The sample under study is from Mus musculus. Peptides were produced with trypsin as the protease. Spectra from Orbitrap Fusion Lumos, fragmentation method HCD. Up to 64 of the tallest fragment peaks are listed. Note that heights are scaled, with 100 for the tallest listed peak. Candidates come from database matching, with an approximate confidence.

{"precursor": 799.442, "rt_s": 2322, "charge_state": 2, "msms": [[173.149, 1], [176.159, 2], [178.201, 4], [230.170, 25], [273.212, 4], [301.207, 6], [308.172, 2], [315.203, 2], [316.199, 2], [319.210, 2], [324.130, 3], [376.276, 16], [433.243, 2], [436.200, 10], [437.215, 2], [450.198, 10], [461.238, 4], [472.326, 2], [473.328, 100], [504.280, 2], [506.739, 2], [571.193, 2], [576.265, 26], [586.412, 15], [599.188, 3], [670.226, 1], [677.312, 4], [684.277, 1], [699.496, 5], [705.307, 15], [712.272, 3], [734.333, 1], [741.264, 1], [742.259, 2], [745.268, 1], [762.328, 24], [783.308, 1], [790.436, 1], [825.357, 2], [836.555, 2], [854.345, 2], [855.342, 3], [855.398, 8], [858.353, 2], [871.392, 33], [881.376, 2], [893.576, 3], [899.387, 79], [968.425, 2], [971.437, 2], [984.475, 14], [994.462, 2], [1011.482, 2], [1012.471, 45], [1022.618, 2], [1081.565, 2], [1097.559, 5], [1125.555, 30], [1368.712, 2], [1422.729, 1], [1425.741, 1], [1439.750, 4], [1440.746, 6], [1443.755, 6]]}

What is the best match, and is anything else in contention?
(tmt)-AC(cam)DEGHIIPK(tmt)
Match confidence: almost certain
Other possibilities: n/a

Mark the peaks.
230.170 is tag ion, 273.212 is a(1), 301.207 is b(1), 308.172 is internal-GHI, 324.130 is internal-EGH, 376.276 is y(1), 433.243 is a(2), 437.215 is internal-EGHI, 450.198 is b(6)^2, 461.238 is b(2), 473.328 is y(2), 506.739 is b(7)^2, 576.265 is b(3), 586.412 is y(3), 677.312 is a(4), 699.496 is y(4), 705.307 is b(4), 734.333 is a(5), 762.328 is b(5), 790.436 is prec-H2O^2, 836.555 is y(5), 871.392 is a(6), 881.376 is b(6)-H2O, 893.576 is y(6), 899.387 is b(6), 984.475 is a(7), 994.462 is b(7)-H2O, 1012.471 is b(7), 1022.618 is y(7), 1097.559 is a(8), 1125.555 is b(8)

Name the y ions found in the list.
y1, y2, y3, y4, y5, y6 and y7.

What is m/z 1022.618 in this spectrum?
m/z 1022.618 represents y(7), namely the last 7 residues (EGHIIPK), charge 1+.

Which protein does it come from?
Isovaleryl-CoA dehydrogenase, mitochondrial (Ivd, Q9JHI5), residues 347 to 356.

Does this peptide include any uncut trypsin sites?
Zero.